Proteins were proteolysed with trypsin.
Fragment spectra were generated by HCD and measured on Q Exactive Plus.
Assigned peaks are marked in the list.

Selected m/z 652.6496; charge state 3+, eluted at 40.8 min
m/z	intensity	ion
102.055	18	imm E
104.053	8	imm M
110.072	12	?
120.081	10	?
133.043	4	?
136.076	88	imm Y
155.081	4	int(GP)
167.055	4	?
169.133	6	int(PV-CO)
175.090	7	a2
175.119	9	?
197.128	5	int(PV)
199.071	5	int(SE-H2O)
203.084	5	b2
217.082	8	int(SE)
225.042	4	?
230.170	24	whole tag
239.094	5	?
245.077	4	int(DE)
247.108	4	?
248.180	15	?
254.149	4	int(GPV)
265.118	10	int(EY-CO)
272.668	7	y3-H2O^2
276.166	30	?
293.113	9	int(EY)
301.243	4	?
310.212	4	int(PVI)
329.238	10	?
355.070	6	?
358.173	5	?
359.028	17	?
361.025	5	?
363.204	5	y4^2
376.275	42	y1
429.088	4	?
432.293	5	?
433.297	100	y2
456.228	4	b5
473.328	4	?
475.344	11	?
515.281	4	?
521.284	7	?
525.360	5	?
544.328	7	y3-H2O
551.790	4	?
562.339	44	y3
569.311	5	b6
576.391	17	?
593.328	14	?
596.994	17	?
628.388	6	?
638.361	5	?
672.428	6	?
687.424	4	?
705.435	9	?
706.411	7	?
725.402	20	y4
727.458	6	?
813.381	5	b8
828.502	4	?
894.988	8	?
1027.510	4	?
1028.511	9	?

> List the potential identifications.
1. AMGPVIDEMASEYEGK(+229.16) (99%)

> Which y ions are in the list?
y1, y2, y3 and y4.

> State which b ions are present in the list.
b2, b5, b6 and b8.